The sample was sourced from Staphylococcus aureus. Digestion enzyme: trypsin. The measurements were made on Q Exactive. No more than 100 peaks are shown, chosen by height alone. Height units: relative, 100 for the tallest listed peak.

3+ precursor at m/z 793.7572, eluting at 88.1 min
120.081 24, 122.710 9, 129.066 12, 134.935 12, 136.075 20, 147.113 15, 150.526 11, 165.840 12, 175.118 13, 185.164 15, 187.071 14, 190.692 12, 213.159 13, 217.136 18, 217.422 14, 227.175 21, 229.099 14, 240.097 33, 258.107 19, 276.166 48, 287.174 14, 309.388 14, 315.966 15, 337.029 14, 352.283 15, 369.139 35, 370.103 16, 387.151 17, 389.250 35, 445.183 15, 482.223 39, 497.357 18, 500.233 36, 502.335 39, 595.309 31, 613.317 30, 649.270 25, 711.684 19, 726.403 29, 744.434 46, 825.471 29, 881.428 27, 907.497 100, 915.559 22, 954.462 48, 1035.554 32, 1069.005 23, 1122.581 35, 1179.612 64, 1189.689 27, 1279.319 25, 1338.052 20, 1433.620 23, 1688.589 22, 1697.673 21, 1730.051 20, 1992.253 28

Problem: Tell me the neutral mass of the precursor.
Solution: In daltons, 2378.250, from (m/z − 1.00728) × 3.

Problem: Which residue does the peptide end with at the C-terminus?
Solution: It is arginine (R).

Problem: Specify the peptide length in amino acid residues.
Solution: It has 20 residues.

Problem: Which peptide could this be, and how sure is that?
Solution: EQELILVLDFGSQYNQLITR
Confidence: 99%
Alternative assignments: -

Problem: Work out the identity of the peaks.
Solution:
175.12	y1
276.17	y2
389.25	y3
502.34	y4
744.43	y6
907.50	y7
1035.55	y8
1122.58	y9
1179.61	y10
258.11	b2
387.15	b3
500.23	b4
613.32	b5
726.40	b6
825.47	b7
240.10	b2-H2O
369.14	b3-H2O
482.22	b4-H2O
595.31	b5-H2O
185.16	internal-LV-CO
213.16	internal-LV
227.18	internal-LI
120.08	imm F
136.08	imm Y

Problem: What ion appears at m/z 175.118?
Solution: The signal at m/z 175.118 corresponds to y1, namely the last residue (R), charge 1+.